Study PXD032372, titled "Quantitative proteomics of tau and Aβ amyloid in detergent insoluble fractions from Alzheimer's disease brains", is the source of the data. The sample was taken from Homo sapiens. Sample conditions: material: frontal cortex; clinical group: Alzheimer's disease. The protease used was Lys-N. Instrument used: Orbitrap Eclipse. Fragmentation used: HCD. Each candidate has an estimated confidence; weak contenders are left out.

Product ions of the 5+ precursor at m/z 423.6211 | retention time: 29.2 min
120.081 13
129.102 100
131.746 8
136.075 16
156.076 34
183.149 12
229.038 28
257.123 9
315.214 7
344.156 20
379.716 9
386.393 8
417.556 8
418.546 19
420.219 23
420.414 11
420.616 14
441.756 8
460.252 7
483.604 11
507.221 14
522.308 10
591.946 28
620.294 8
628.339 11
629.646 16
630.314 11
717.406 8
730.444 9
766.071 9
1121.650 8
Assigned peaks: y1 (156.076), y15+++ (591.946), precursor-NH3^5 (420.219), y3 (344.156), imm(Y) (136.075), y16+++ (629.646), y4 (507.221), y2 (257.123), y5 (620.294)
Matches:
- KVLYRPDGQHDGKLYSTH [0.90]
Chemical formula: C94H144N28O28
Calculated mass: 2113.0705 Da
Error: -0.6 ppm
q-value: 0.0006
Measured neutral mass: 2113.069 Da
Residues whose order the peaks leave open: K1-V2, Y4-K13